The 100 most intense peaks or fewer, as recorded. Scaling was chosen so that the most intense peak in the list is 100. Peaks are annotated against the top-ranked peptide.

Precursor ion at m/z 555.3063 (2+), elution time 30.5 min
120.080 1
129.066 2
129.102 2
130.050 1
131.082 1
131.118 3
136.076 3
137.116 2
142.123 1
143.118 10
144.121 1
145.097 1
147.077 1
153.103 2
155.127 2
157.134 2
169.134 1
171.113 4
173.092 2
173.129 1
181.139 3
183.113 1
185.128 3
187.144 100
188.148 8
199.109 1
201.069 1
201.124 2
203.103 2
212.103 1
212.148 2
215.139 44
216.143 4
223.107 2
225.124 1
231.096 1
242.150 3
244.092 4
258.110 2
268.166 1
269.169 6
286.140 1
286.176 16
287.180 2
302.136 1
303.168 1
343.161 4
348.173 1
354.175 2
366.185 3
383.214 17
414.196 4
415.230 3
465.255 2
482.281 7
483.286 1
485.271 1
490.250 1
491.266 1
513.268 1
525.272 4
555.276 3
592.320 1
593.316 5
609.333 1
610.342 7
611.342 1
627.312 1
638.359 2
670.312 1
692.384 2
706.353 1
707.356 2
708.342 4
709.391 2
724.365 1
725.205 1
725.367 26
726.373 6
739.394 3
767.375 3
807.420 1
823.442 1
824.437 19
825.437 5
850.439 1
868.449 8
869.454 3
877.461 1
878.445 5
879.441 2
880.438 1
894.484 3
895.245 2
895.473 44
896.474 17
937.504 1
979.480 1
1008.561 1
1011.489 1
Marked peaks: 137.116 is y1-H2O, 143.118 is internal AV-CO, 144.121 is internal AV-CO isotope, 155.127 is y1, 157.134 is internal LA-CO, 171.113 is internal AV, 185.128 is internal LA, 187.144 is a2, 188.148 is a2 isotope, 212.148 is y2, 215.139 is b2, 216.143 is b2 isotope, 244.092 is internal DQ, 268.166 is b3-H2O, 269.169 is y3, 286.140 is internal AVD, 286.176 is b3, 287.180 is b3 isotope, 343.161 is internal VDQ, 366.185 is y4-NH3, 383.214 is y4, 414.196 is internal AVDQ, 465.255 is y5-NH3, 482.281 is y5, 483.286 is y5 isotope, 593.316 is y6-NH3, 610.342 is y6, 611.342 is y6 isotope, 707.356 is y7-H2O, 708.342 is y7-NH3, 709.391 is b7-H2O, 725.367 is y7, 726.373 is y7 isotope, 824.437 is y8, 825.437 is y8 isotope, 877.461 is y9-H2O, 878.445 is y9-NH3, 879.441 is y9-NH3 isotope, 880.438 is y9-NH3 2nd isotope, 895.473 is y9, 896.474 is y9 isotope, 1008.561 is y10
Call: TLAVDQVNGGK[Label:13C(6)15N(2)] - 99%
PTMs: a heavy SILAC label on K11; Formula: C40[13C]6H80N12[15N]2O17; Calculated mass: 1108.5968 Da; Bonds covered: 10 of 10; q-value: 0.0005; Protein match: Coiled-coil domain-containing protein 92 (CCDC92, Q53HC0); Protein positions: 309-319; Taxon: Homo sapiens; Measured neutral mass: 1108.598 Da

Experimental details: Species sampled: Homo sapiens. Recorded for this sample: strain: HAP1; material: cells; dose: 5 µM; time: 4 hours; extract: diGly (ubiquitin remnant) peptide enrichment. Protein digestion was performed with trypsin. Which instrument and fragmentation? Q Exactive Plus and HCD.